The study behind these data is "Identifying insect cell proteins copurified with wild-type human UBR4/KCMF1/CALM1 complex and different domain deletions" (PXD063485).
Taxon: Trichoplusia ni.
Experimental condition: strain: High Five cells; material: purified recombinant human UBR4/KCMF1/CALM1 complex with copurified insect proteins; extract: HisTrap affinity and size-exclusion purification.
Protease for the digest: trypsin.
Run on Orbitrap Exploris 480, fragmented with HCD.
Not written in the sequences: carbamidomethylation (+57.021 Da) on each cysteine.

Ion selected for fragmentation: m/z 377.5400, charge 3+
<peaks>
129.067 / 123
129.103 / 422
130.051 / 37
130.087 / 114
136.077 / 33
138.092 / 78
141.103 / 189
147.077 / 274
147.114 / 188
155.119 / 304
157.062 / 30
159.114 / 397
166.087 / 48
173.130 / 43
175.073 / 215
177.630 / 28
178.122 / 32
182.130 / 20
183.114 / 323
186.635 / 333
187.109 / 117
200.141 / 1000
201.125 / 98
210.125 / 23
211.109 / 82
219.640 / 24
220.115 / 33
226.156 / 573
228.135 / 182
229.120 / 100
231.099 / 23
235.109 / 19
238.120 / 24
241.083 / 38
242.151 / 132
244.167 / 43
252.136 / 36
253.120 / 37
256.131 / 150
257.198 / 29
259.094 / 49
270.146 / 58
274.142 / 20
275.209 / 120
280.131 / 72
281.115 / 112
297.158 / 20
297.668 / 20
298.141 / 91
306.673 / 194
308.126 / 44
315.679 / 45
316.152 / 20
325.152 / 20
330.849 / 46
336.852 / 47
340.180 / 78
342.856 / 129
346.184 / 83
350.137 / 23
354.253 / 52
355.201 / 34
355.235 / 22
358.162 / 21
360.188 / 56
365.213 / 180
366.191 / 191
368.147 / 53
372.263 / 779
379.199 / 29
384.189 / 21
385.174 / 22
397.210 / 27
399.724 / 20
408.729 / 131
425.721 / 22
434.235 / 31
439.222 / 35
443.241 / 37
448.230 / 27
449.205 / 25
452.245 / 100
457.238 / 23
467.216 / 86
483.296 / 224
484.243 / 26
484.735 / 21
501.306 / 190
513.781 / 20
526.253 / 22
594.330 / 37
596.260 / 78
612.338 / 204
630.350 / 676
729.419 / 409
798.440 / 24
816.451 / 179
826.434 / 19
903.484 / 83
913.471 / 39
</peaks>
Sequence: NLSSVEEPKK
Conf.: 0.99
Elemental formula: C48H83N13O18; Theoretical neutral mass: 1129.5979 Da; Intensity explained: 77%; Measured neutral mass: 1129.598 Da
Assignments: 147.114 y1, 275.209 y2, 372.263 y3, 186.635 y3^2+, 501.306 y4, 630.350 y5, 315.679 y5^2+, 729.419 y6, 365.213 y6^2+, 816.451 y7, 408.729 y7^2+, 903.484 y8, 452.245 y8^2+, 228.135 b2, 129.103 y1-H2O, 130.087 y1-NH3, 257.198 y2-H2O, 354.253 y3-H2O, 355.235 y3-NH3, 178.122 y3-NH3^2+, 483.296 y4-H2O, 242.151 y4-H2O^2+, 612.338 y5-H2O, 306.673 y5-H2O^2+, 798.440 y7-H2O, 399.724 y7-H2O^2+, 443.241 y8-H2O^2+, 210.125 b2-H2O, 211.109 b2-NH3, 297.158 b3-H2O, 298.141 b3-NH3, 384.189 b4-H2O, 385.174 b4-NH3, 484.243 b5-NH3, 200.141 a2, 147.077 int SS-CO, 157.062 int SS-H2O, 159.114 int SV-CO, 173.130 int LS-CO, 175.073 int SS, 183.114 int LS-H2O, 187.109 int SV, 201.125 int LS, 226.156 int PK, 229.120 int VE, 231.099 int EE-CO, 241.083 int EE-H2O, 256.131 int SSV-H2O, 259.094 int EE, 274.142 int SSV, 316.152 int SVE, 355.201 int EPK, 358.162 int VEE